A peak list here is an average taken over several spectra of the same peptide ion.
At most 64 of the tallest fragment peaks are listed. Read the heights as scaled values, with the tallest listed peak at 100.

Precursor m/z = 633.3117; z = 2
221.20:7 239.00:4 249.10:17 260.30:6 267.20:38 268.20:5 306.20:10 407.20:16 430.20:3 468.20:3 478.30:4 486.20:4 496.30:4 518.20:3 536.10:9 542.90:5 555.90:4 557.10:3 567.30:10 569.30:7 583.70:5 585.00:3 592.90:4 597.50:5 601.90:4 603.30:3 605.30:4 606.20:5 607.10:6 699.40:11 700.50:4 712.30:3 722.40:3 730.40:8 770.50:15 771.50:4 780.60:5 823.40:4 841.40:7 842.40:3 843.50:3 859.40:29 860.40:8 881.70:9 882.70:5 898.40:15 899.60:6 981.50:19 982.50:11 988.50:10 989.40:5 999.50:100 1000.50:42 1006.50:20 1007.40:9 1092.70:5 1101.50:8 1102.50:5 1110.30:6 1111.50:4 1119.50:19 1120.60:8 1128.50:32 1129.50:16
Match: HETQAYEFLK
How sure: firm, 99%
Competing matches: none
PTMs: none
Formula: C58H84N14O18
Share of listed intensity explained: 78%
Bond coverage: 9 of 9
Protein: Tripeptidyl-peptidase 2 homolog (tpp2, Q9UT05)
Stretches of unproven order: none
Fragment matches:
221.20 7 ?
239.00 4 a2
249.10 17 b2-H2O
260.30 6 y2
267.20 38 b2
268.20 5 ?
306.20 10 ?
407.20 16 y3
430.20 3 ?
468.20 3 a4
478.30 4 b4-H2O
486.20 4 ?
496.30 4 b4
518.20 3 ?
536.10 9 y4
542.90 5 ?
555.90 4 ?
557.10 3 ?
567.30 10 b5
569.30 7 ?
583.70 5 ?
585.00 3 ?
592.90 4 ?
597.50 5 ?
601.90 4 ?
603.30 3 ?
605.30 4 ?
606.20 5 ?
607.10 6 ?
699.40 11 y5
700.50 4 y5 M+1
712.30 3 b6-H2O
722.40 3 ?
730.40 8 b6
770.50 15 y6
771.50 4 y6 M+1
780.60 5 ?
823.40 4 ?
841.40 7 b7-H2O
842.40 3 ?
843.50 3 ?
859.40 29 b7
860.40 8 b7 M+1
881.70 9 ?
882.70 5 ?
898.40 15 y7
899.60 6 y7 M+1
981.50 19 y8-H2O
982.50 11 y8-H2O M+1
988.50 10 b8-H2O
989.40 5 ?
999.50 100 y8
1000.50 42 y8 M+1
1006.50 20 b8
1007.40 9 b8 M+1
1092.70 5 ?
1101.50 8 b9-H2O
1102.50 5 ?
1110.30 6 ?
1111.50 4 ?
1119.50 19 b9
1120.60 8 b9 M+1
1128.50 32 y9
1129.50 16 y9 M+1

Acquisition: Species sampled: Schizosaccharomyces pombe. Ion dissociation was performed by CID. Fragment m/z values are accurate only to about 0.5.